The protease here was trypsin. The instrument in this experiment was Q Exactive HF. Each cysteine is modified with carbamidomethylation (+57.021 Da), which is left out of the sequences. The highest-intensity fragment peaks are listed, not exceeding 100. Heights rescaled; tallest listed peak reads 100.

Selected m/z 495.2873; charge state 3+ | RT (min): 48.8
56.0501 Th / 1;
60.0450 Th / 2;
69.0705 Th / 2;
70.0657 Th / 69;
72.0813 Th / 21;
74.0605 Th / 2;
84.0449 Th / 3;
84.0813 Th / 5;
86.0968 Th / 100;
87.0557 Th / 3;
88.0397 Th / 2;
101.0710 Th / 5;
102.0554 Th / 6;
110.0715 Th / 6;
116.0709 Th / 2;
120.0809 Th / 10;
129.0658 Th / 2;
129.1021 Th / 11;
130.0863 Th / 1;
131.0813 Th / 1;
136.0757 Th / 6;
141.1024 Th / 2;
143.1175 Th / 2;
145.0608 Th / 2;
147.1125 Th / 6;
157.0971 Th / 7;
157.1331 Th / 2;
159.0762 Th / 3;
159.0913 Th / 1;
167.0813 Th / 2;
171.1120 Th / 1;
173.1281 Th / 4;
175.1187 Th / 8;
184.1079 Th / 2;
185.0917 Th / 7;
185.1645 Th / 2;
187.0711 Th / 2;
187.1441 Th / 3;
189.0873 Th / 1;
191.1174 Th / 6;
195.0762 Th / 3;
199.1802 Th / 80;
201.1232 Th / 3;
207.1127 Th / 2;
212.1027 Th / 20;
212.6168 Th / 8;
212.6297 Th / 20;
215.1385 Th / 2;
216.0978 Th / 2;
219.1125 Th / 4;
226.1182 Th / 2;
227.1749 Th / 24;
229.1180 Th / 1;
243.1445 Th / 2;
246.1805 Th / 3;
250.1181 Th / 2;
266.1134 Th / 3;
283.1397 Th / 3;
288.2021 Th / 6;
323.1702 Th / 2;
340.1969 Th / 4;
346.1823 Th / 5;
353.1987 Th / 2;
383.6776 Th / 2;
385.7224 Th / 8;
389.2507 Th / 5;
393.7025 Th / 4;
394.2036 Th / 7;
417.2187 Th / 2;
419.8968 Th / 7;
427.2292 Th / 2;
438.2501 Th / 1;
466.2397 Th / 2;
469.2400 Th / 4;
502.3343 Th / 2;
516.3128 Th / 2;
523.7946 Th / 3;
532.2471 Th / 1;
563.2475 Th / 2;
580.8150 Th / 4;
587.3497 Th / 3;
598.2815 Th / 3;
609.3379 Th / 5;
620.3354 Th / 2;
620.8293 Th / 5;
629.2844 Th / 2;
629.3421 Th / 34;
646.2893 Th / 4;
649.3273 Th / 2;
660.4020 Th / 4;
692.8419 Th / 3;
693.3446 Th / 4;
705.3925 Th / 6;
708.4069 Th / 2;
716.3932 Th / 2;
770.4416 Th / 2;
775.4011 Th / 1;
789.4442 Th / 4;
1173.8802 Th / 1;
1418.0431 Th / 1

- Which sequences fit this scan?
  IIPNKEEGTLTIR, firm, 99%

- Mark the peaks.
  70.07 is immonium P | 74.06 is immonium T | 84.04 is immonium E-H2O | 84.08 is immonium K-NH3 | 86.10 is immonium L/I | 87.06 is immonium N | 102.06 is immonium E | 131.08 is internal GT-CO | 159.08 is internal GT | 175.12 is y1 | 184.11 is internal PN-CO | 187.07 is internal EG | 187.14 is internal TL-CO | 199.18 is a2 | 212.10 is internal PN | 215.14 is internal TL | 227.17 is b2 | 243.14 is internal NK | 288.20 is y2 | 340.20 is internal PNK | 389.25 is y3 | 419.90 is y11+++ | 469.24 is internal PNKE | 502.33 is y4 | 523.79 is y9++ | 580.82 is y10++ | 598.28 is internal PNKEE | 620.34 is y11-H2O++ | 620.83 is y11-NH3++ | 629.34 is y11++ | 660.40 is y6 | 789.44 is y7
Likely also present: KFIGYVEGGDAGNR, 3+, precursor 494.92. Ions: 346.18 is y3 | 417.22 is y4 | 532.25 is y5 | 609.34 is b5 | 646.29 is y7 | 708.41 is b6